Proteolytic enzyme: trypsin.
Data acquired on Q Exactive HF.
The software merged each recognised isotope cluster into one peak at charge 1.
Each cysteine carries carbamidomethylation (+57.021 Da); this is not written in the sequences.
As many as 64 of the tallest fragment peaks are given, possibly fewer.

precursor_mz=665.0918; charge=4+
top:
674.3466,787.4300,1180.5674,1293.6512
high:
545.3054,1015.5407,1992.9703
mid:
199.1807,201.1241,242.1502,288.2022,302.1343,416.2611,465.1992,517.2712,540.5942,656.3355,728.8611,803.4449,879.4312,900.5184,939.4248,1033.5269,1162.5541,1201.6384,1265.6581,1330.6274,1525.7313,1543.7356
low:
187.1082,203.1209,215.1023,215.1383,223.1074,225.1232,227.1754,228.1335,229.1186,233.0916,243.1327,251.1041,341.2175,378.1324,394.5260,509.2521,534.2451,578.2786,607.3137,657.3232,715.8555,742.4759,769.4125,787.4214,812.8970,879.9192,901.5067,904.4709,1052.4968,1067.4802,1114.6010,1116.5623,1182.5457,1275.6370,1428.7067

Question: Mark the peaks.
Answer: 288.2022 = y2 | 416.2611 = y3 | 545.3054 = y4 | 674.3466 = y5 | 787.4300 = y6 | 900.5184 = y7 | 1015.5407 = y8 | 1114.6010 = y9 | 1201.6384 = y10 | 242.1502 = b2 | 341.2175 = b3 | 607.3137 = b5 | 803.4449 = b7 | 1033.5269 = b9 | 517.2712 = b9++ | 1180.5674 = b10 | 1293.6512 = b11 | 728.8611 = b12++ | 1543.7356 = b13 | 879.4312 = b15++ | 656.3355 = y5-H2O | 657.3232 = y5-NH3 | 769.4125 = y6-H2O | 225.1232 = b2-NH3 | 1116.5623 = b10-CH4SO | 1162.5541 = b10-H2O | 1275.6370 = b11-H2O | 1525.7313 = b13-H2O | 812.8970 = b14-H2O++ | 1265.6581 = a11 | 187.1082 = internal-SV | 199.1807 = internal-LI-CO | 201.1241 = internal-VT | 215.1023 = internal-VD | 215.1383 = internal-IE-CO | 223.1074 = internal-YS-CO | 227.1754 = internal-LI | 228.1335 = internal-QV | 229.1186 = internal-VE | 233.0916 = internal-YS-H2O | 243.1327 = internal-IE | 251.1041 = internal-YS | 302.1343 = internal-SVD | 378.1324 = internal-TEM[+15.9949] | 465.1992 = internal-YSVD

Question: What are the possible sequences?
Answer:
1. IQVEHPVTEM[+15.9949]IYSVDLIEEQIR [0.99]

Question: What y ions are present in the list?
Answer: y2, y3, y4, y5, y6, y7, y8, y9 and y10.

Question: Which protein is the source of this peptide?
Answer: Biotin carboxylase, chloroplastic (CAC2, O04983), residues 365 to 386; the same sequence is also encoded elsewhere (other genes: 4).

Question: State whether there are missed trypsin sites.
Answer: None were missed.